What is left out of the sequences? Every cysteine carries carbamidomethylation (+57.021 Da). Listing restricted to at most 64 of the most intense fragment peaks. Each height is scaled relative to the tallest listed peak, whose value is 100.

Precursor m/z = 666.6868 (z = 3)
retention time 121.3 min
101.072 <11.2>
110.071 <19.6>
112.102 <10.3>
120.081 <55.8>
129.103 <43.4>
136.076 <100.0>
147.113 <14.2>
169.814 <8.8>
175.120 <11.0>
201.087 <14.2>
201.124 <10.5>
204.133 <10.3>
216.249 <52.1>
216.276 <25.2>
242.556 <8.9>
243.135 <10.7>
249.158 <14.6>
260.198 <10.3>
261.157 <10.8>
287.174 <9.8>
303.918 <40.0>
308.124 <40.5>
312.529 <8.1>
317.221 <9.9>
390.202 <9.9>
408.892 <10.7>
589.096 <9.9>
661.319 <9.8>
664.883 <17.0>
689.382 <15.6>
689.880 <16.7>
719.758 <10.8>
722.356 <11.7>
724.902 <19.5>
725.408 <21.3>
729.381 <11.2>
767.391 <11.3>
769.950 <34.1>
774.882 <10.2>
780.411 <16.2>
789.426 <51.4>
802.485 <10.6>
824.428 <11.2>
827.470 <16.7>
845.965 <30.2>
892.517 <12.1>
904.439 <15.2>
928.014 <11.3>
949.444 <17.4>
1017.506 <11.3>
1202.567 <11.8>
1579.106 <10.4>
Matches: {"SGYIEAN(deam)ELKGFLSDLLK": "85%"}
Mods: deamidation on N7; Formula: C91H144N20O30; Calculated mass: 1997.0357 Da; Share of listed intensity explained: 45%; Source protein: Calretinin (Calb2, Q08331); Position in protein: 124-141; Stretches of unproven order: S1-Y3, N7-K10, G11-L16
Peak labels: 120.081 -> immonium F, 129.103 -> y1-18, 136.076 -> immonium Y, 147.113 -> y1, 260.198 -> y2, 308.124 -> b3, 689.382 -> y12^2, 689.880 -> y12^2 M+1, 724.902 -> y13^2, 725.408 -> y13^2 M+1, 780.411 -> y14-18^2, 789.426 -> y14^2, 845.965 -> y15^2, 892.517 -> y8

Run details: The specimen is from Mus musculus. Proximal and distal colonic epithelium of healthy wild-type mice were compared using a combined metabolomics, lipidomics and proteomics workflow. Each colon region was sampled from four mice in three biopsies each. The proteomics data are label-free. Experimental condition: genotype: wild type; health: healthy. The proteins underwent trypsin digestion. Run on Q Exactive HF-X, fragmented with HCD.